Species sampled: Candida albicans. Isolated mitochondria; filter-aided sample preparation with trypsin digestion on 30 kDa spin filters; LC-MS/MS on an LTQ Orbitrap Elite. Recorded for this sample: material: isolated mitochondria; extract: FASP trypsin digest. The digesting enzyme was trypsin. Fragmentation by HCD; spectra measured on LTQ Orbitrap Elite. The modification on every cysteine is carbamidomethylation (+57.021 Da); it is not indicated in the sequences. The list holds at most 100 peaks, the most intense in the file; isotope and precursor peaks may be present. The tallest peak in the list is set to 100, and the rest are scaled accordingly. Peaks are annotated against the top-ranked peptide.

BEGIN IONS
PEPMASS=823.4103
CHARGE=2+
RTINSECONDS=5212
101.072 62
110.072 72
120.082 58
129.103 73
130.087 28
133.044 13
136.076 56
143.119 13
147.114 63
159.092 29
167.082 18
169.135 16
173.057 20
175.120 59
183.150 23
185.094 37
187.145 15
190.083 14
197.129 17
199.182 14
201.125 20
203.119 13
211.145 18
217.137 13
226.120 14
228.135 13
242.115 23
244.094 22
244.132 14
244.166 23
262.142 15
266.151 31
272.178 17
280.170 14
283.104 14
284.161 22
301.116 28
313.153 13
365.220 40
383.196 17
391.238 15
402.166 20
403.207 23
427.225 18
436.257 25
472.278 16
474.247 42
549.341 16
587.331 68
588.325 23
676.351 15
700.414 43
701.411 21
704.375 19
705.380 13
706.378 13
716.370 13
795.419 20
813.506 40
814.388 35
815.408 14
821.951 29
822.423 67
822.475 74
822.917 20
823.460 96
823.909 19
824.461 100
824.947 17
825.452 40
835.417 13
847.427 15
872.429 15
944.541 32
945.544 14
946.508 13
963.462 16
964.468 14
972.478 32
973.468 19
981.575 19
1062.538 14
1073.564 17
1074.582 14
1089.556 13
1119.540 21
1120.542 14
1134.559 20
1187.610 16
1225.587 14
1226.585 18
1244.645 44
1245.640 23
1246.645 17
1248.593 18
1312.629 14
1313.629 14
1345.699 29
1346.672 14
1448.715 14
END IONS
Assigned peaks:
imm. Q 101.072
b2 173.057
y1 175.120
b3-H2O 283.104
b3 301.116
b4 402.166
y3 403.207
y4 474.247
y5 587.331
y6 700.414
y6 13C 701.411
y7 813.506
y8 944.541
y8 13C 945.544
b12-H2O 1225.587
b12-NH3 1226.585
y11 1244.645
y11 13C 1245.640
y11 13C2 1246.645
y12 1345.699
Proposed sequence: DGQTGNEMLILANNR [90%]
Mods: none
Explained intensity: 24%
Bonds covered: 10 of 14
Organism: Candida albicans
Observed mass: 1644.806 Da
Order taken from the database: D1-G2, G5-E7